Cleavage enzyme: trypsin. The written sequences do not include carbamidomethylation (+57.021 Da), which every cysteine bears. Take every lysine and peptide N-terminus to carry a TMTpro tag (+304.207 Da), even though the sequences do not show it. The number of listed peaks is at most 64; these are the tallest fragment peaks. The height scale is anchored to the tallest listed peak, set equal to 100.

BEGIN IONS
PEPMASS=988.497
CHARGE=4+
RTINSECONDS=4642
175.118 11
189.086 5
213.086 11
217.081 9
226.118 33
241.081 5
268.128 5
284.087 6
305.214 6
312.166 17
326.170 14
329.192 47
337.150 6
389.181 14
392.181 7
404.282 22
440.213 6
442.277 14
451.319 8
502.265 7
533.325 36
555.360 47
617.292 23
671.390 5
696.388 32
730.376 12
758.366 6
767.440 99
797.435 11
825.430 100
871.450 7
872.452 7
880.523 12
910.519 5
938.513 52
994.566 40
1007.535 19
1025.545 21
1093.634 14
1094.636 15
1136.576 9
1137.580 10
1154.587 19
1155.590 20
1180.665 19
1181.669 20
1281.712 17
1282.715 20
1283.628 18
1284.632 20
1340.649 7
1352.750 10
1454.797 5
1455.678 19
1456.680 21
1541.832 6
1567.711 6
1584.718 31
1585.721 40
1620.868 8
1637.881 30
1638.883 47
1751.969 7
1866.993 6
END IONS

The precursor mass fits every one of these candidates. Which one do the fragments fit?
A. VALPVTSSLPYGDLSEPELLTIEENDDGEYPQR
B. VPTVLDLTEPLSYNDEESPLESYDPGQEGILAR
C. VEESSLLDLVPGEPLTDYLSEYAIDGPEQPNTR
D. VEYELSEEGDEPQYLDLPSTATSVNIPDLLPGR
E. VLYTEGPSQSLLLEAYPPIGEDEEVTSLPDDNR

Pick D, VEYELSEEGDEPQYLDLPSTATSVNIPDLLPGR. Counting the matched b and y ions gives 2 for A, 2 for B, 3 for C, 23 for D and 3 for E.

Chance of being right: 0.99
Marked peaks: y1 (175.118) | y3 (329.192) | y4 (442.277) | y5 (555.360) | y7 (767.440) | y8 (880.523) | y9 (994.566) | y10 (1093.634) | y11 (1180.665) | y12 (1281.712) | y13 (1352.750) | y16 (1637.881) | b1 (404.282) | b2 (533.325) | b3 (696.388) | b4 (825.430) | b5 (938.513) | b6 (1025.545) | b7 (1154.587) | b8 (1283.628) | b9 (1340.649) | b10 (1455.678) | b11 (1584.718) | y3-NH3 (312.166) | y16-NH3 (1620.868) | b6-H2O (1007.535) | b7-H2O (1136.576) | a4 (797.435) | a5 (910.519) | int ST (189.086) | int PD (213.086) | int SE (217.081) | int PQ (226.118) | int DLP (326.170) | int PQY (389.181) | int YLD (392.181) | int NIPD (440.213) | int PQYL (502.265) | int PQYLD (617.292) | int PQYLDL (730.376) | whole tag (305.214) | y10 13C (1094.636) | b7-H2O 13C (1137.580) | b7 13C (1155.590) | y11 13C (1181.669) | y12 13C (1282.715) | b8 13C (1284.632) | b10 13C (1456.680) | b11 13C (1585.721) | y16 13C (1638.883)